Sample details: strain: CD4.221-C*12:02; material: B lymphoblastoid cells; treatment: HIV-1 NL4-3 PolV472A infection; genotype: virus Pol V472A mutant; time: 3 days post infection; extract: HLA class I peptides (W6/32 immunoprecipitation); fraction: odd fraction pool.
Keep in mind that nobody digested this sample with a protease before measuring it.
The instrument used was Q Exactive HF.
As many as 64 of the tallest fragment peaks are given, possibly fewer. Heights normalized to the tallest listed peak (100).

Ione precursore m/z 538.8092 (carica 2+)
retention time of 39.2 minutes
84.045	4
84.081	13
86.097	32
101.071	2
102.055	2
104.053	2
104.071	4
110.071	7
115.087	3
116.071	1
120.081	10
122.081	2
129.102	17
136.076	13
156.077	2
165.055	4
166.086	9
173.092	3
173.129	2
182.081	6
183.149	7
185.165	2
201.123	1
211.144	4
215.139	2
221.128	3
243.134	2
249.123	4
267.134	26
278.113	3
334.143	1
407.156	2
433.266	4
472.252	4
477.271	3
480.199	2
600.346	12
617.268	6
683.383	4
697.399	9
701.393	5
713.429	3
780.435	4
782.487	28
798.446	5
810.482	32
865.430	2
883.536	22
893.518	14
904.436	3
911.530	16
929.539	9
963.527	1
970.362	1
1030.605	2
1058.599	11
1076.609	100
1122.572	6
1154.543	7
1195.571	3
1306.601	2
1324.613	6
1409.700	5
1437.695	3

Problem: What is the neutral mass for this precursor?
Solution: The m/z less the proton mass (1.00728), all multiplied by 2, is 1075.604 Da.

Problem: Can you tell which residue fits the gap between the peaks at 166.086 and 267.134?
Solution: The gap comes to 101.048. The residue that fits is threonine (T), residue mass 101.048.

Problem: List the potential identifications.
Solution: ISRDKPITF, 0.99

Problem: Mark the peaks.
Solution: 1076.609 = p, 86.097 = imm(L/I), 810.482 = b7, 782.487 = a7, 267.134 = y2, 883.536 = a8, 911.530 = b8, 893.518 = b8-H2O, 84.081 = imm(K-NH3), 600.346 = b5, 120.081 = imm(F), 166.086 = y1, 697.399 = b6, 249.123 = y2-H2O, 472.252 = b4, 477.271 = y4, 173.129 = a2, 201.123 = b2, 963.527 = y8